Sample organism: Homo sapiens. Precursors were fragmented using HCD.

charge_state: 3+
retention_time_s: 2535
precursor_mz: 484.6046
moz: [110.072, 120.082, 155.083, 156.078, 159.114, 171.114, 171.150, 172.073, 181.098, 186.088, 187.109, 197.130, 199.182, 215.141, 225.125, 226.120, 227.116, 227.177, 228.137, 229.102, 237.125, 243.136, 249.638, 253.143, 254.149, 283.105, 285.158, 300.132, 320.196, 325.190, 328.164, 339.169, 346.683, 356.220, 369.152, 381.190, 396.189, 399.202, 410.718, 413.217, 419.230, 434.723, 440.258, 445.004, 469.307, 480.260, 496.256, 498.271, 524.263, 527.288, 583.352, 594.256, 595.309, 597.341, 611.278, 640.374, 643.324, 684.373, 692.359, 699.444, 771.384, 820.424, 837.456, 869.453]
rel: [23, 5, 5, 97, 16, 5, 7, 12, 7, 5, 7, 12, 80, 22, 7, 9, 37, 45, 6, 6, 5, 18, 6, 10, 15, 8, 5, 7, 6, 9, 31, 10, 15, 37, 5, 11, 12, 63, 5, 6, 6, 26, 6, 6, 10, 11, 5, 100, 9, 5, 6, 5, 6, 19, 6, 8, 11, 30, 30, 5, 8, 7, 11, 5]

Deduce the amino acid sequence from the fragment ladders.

Taking the precursor at m/z 484.6046 with its charge of 3+, we get a neutral mass of 1450.792 Da.

From a start of water plus a proton (19.018), the y ions read from the C-terminal end:
y1 156.078: +137.060 = H
y2 227.116: +71.038 = A
y3 328.164: +101.048 = T
y4 399.202: +71.038 = A
y5 498.271: +99.069 = V
y6 597.341: +99.070 = V
y7 684.373: +87.032 = S
y9 869.453: +185.080 = a gap that may be A + N, or G + Q (this step gives no order)
From the end of the y ladder to the whole peptide (MH+): 582.35 = an open gap

b ladder as read from the N-terminus, with a proton (1.007) as the base:
b2 227.177: +226.170 = perhaps L/I + L/I
b3 356.220: +129.043 = E
b4 469.307: +113.087 = L/I
b5 583.352: +114.045 = N
b6 640.374: +57.022 = G

The complement of y 684.373 lies 128.06 from b 640.374: Q

Combined: [226.170 Da]ELNGQSVVATAH. These steps give only the mass of each gap. Leu and Ile weigh the same, so both are written L.

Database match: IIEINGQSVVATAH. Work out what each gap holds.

226.170 = II (calculated 226.168)
Its calculated mass is 1450.778 Da, and the precursor gives 1450.792.

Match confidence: 0.99
Peak labels: immonium H (110.072); y1 (156.078); internal-SV-CO (159.114); internal-VA (171.114); internal-NG (172.073); internal-GQ (186.088); internal-SV (187.109); a2 (199.182); internal-IE-CO (215.141); internal-IE-H2O (225.125); y2 (227.116); b2 (227.177); internal-IN (228.137); internal-IE (243.136); y5^2+ (249.638); internal-ING (285.158); internal-NGQ (300.132); y3 (328.164); b3 (356.220); y4-H2O (381.190); y4 (399.202); internal-INGQ (413.217); b4 (469.307); y5-H2O (480.260); y5 (498.271); b5 (583.352); y6 (597.341); b6 (640.374); y7 (684.373); b8-H2O (837.456); y9 (869.453)